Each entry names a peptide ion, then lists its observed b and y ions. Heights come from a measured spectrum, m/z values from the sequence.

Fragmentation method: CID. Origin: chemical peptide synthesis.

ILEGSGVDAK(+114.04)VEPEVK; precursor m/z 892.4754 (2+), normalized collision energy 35
356.218 5 b3
375.224 2 y3
413.239 3 b4
472.277 100 y4
500.271 3 b5
507.285 2 y8^2+
557.293 3 b6
592.320 2 b11^2+
601.319 44 y5
614.333 2 y10^2+
642.843 3 y11^2+
656.361 14 b7
686.359 7 y12^2+
700.388 47 y6
705.367 5 b13^2+
714.870 41 y13^2+
769.888 3 b14^2+
771.388 22 b8
779.391 61 y14^2+
819.423 7 b15^2+
835.933 35 y15^2+
842.425 11 b9
942.525 32 y7
1013.563 46 y8
1084.563 23 b10
1128.589 94 y9
1183.632 39 b11
1227.658 17 y10
1284.679 32 y11
1312.674 75 b12
1371.711 10 y12
1409.727 1 b13
1428.733 17 y13
1538.770 11 b14
1557.776 8 y14
1637.838 9 b15

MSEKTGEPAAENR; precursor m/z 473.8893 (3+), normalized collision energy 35
219.080 5 b2
245.124 3 y4^2+
289.162 9 y2
329.169 92 y6^2+
382.168 11 b7^2+
418.204 15 y3
422.201 3 y8^2+
430.695 11 b8^2+
466.213 23 b9^2+
489.242 43 y4
501.732 9 b10^2+
536.773 5 y10^2+
560.279 14 y5
566.253 2 b11^2+
601.294 20 y11^2+
644.810 100 y12^2+
657.331 17 y6
763.329 44 b7
931.419 2 b9

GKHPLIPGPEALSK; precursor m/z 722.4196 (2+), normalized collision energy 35
234.145 1 y2
323.183 11 b3
347.229 3 y3
351.195 1 y7^2+
372.232 1 b7^2+
418.266 4 y4
456.263 3 y9^2+
533.319 5 b5
547.309 2 y5
549.309 4 b11^2+
561.332 7 y11^2+
605.851 5 b12^2+
629.861 47 y12^2+
644.361 2 y6
646.404 37 b6
649.367 6 b13^2+
693.909 13 y13^2+
701.383 7 y7
798.436 75 y8
800.478 2 b8
911.520 10 y9
1024.604 9 y10
1026.573 4 b10
1097.610 3 b11
1121.656 100 y11
1210.694 5 b12
1258.715 3 y12
1297.726 3 b13

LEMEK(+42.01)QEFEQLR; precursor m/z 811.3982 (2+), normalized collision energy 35
243.134 6 b2
288.203 13 y2
374.174 4 b3
416.262 28 y3
475.241 2 y7^2+
503.217 7 b4
545.304 54 y4
560.293 12 y8^2+
624.815 5 y9^2+
673.323 23 b5
690.335 100 y10^2+
692.373 53 y5
754.856 4 y11^2+
801.381 21 b6
821.415 53 y6
930.424 24 b7
949.474 78 y7
1077.492 26 b8
1119.579 42 y8
1206.535 23 b9
1248.622 22 y9
1334.593 17 b10
1379.662 14 y10
1447.677 27 b11

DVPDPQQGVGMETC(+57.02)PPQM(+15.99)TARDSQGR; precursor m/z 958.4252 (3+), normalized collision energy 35
680.325 50 y12^2+
969.417 50 y17^2+
1047.462 50 y19^2+
1224.047 100 y22^2+
1330.087 100 y24^2+

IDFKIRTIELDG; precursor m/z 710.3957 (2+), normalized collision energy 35
229.118 3 b2
304.150 3 y3
376.187 2 b3
433.193 2 y4
494.303 2 b8^2+
504.282 3 b4
522.806 4 y9^2+
558.824 49 b9^2+
596.340 100 y10^2+
615.366 17 b10^2+
617.366 10 b5
647.325 3 y6
653.854 8 y11^2+
672.880 85 b11^2+
773.467 5 b6
803.426 17 y7
874.515 4 b7
916.510 25 y8
987.599 16 b8
1044.605 5 y9
1116.641 15 b9
1191.673 3 y10
1229.725 3 b10

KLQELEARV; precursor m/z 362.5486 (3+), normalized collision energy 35
118.086 3 y1
173.116 2 y3^2+
185.626 1 b3^2+
237.637 4 y4^2+
242.186 3 b2
250.147 3 b4^2+
274.187 3 y2
294.179 8 y5^2+
306.689 43 b5^2+
345.224 43 y3
370.245 8 b3
371.211 32 b6^2+
406.729 3 b7^2+
422.730 3 y7^2+
474.267 100 y4
484.780 6 b8^2+
499.287 60 b4
587.351 3 y5
612.372 15 b5

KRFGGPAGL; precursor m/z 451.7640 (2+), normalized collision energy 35
132.102 2 y1
189.123 13 y2
260.160 1 y3
285.203 11 b2
322.187 11 b6^2+
357.213 100 y4
386.217 60 b8^2+
387.716 2 y8^2+
414.235 7 y5
432.272 3 b3
471.256 2 y6
489.293 7 b4
546.315 16 b5
618.325 14 y7
643.367 8 b6
714.405 22 b7
771.426 8 b8
774.426 12 y8

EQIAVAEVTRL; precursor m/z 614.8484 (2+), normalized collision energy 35
258.108 8 b2
288.203 12 y2
371.193 5 b3
389.251 21 y3
429.756 1 y8^2+
442.230 5 b4
486.298 6 y9^2+
488.319 20 y4
541.298 17 b5
549.301 87 b10^2+
688.399 100 y6
741.378 4 b7
787.467 26 y7
840.446 8 b8
858.504 27 y8
941.494 7 b9
971.588 16 y9